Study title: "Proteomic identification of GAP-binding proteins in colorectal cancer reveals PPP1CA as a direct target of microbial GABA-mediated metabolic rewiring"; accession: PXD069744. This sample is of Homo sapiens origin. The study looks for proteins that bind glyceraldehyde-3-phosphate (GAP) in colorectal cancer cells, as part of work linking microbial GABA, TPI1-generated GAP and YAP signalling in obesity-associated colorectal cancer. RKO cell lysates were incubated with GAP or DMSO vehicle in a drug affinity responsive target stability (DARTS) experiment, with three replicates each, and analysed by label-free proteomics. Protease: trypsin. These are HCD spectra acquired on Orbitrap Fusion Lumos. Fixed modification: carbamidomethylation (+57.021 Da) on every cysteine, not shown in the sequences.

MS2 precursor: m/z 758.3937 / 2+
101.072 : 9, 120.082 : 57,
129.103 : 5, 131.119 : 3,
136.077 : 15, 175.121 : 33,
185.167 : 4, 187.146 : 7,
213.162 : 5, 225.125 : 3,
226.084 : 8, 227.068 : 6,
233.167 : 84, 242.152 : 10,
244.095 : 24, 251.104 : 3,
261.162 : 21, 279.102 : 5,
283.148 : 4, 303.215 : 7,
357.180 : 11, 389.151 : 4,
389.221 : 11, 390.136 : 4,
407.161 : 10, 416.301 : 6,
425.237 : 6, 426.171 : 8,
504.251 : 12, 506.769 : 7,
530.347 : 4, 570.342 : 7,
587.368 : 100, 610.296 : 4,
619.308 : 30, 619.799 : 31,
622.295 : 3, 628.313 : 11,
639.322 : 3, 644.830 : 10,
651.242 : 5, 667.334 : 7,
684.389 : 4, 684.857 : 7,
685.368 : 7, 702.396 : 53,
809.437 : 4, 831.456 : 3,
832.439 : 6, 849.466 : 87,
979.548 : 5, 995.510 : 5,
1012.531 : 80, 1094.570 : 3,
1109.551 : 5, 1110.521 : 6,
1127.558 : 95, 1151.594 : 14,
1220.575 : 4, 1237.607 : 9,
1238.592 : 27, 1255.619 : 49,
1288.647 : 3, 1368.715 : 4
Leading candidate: FLQDYFDGNLKR (near certain, 99%)
Calculated mass: 1514.7518 Da
Matched intensity: 89%
Bonds covered: 11 of 11
Taxon: Homo sapiens
Observed mass: 1514.773 Da
Stretches of unproven order: none
Ions assigned:
101.072 Imm-Q
120.082 Imm-F
136.077 Imm-Y
175.121 y1
233.167 a2
242.152 int(LQ)
244.095 int(QD)
251.104 int(DY-CO)
261.162 b2
279.102 int(DY)
303.215 y2
357.180 int(LQD)
389.221 b3
407.161 int(QDY)
416.301 y3
425.237 y7++
426.171 int(DYF)
504.251 b4
506.769 y8++
530.347 y4
570.342 y5-NH3
587.368 y5
619.308 y10-H2O++
619.799 y10-NH3++
628.313 y10++
684.389 y6-H2O
684.857 y11++
685.368 y6-NH3
702.396 y6
831.456 y7-H2O
832.439 y7-NH3
849.466 y7
995.510 y8-NH3
1012.531 y8
1109.551 y9-H2O
1127.558 y9
1237.607 y10-H2O
1238.592 y10-NH3
1255.619 y10
1368.715 y11